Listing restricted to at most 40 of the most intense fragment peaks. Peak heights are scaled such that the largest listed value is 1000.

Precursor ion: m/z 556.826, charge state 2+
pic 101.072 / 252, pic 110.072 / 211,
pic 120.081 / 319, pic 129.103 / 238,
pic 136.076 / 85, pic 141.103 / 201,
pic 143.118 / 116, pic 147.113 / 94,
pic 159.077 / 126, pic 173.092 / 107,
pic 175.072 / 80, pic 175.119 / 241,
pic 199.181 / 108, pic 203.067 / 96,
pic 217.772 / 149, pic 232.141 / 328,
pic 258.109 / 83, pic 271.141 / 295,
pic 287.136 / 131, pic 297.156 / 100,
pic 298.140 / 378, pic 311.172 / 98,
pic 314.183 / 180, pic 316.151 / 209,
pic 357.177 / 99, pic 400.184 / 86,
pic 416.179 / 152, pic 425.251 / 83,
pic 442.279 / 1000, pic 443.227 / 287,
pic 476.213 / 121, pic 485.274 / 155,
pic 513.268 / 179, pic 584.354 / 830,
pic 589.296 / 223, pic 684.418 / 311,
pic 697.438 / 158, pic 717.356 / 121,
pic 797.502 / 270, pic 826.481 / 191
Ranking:
1. DSLLK(gg)PGLR - 99%
Theoretical neutral mass: 1111.6350 Da
Share of listed intensity explained: 31%
Backbone bonds with an ion: 5 of 8
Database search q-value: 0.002
Protein match: Leucine-rich repeat and calponin homology domain-containing protein 4 (LRCH4, O75427)
Position in protein: 431-439
Species: Homo sapiens
Measured neutral mass: 1111.637 Da
Stretches of unproven order: D1-S2, P6-L8
Peaks accounted for: [(175.119, "y1+"), (442.279, "y4+"), (684.418, "y5+"), (797.502, "y6+"), (203.067, "b2+"), (316.151, "b3+"), (425.251, "y4-NH3+"), (298.140, "b3-H2O+"), (175.072, "a2+")]
Likely co-fragmented peptide: TGQEIPVNVR/2 at m/z 556.81, with b2+ 159.077, b3+ 287.136, b4+ 416.179, y5+ 584.354, y6+ 697.438, y7+ 826.481

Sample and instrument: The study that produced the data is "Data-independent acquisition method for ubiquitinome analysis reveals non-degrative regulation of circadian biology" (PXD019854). Sample source (organism): Homo sapiens. Conditions of this sample: strain: U2OS; material: cells; treatment: MG132 (proteasome inhibitor); dose: 10 µM; time: 4 h; medium: DMEM with 10% fetal bovine serum; extract: diGly (K-ε-GG) antibody enrichment; fraction: pool P2. Proteins were digested with trypsin. The instrument was Q Exactive, and the fragmentation method was HCD.